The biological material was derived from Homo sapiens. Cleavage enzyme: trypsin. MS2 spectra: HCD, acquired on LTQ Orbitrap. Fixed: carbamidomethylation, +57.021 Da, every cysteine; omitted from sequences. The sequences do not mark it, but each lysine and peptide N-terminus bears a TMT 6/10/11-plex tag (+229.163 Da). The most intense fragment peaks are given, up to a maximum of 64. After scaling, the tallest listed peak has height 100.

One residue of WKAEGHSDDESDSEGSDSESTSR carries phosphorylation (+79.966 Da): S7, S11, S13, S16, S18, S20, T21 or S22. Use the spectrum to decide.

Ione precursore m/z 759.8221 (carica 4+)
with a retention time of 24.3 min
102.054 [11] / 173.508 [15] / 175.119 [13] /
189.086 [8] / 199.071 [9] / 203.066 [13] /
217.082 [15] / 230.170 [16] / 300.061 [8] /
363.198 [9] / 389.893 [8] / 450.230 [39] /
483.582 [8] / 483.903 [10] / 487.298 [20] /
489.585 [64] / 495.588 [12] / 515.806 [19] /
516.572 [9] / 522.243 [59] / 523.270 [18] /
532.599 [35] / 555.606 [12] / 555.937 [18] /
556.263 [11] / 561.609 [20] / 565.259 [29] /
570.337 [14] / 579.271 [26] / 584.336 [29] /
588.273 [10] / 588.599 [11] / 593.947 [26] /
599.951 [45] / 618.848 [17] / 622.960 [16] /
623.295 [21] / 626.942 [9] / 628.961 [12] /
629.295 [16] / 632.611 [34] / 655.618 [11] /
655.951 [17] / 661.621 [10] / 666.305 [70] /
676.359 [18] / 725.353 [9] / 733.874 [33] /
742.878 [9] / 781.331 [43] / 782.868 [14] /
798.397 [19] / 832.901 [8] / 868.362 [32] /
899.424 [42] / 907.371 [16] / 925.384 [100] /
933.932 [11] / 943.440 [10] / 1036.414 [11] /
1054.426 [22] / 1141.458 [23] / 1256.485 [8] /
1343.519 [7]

The signal assigned to b9+++ at 522.243, b10+++ at 565.259 and b9++ at 782.868 is compatible with S7 and not with S11. When tested against b9+++ at 522.243, b10+++ at 565.259 and b12+++ at 632.611, the placement at S7 holds and the placement at S13 does not. The observation of b9+++ at 522.243, b12+++ at 632.611 and y9 at 925.384 is consistent with S7 and inconsistent with S16. S7 carries the modification: WKAEGHS[+79.9663]DDESDSEGSDSESTSR.

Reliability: very high
Matched peaks: 102.05 [E immonium] | 175.12 [y1] | 189.09 [int. ST] | 199.07 [int. ES-H2O] | 203.07 [int. SD] | 217.08 [int. ES] | 230.17 [whole tag] | 363.20 [y3] | 389.89 [b6+++] | 450.23 [y4] | 483.90 [b8+++] | 487.30 [b4++] | 515.81 [b5++] | 522.24 [b9+++] | 565.26 [b10+++] | 579.27 [y5] | 584.34 [b6++] | 618.85 [b7-H3PO4++] | 632.61 [b12+++] | 661.62 [b13+++] | 666.31 [y6] | 676.36 [b8-H3PO4++] | 725.35 [b8++] | 733.87 [b9-H3PO4++] | 781.33 [y7] | 782.87 [b9++] | 798.40 [b10-H3PO4++] | 868.36 [y8] | 899.42 [b12-H3PO4++] | 907.37 [y9-H2O] | 925.38 [y9] | 1036.41 [y10-H2O] | 1054.43 [y10] | 1141.46 [y11] | 1256.49 [y12] | 1343.52 [y13]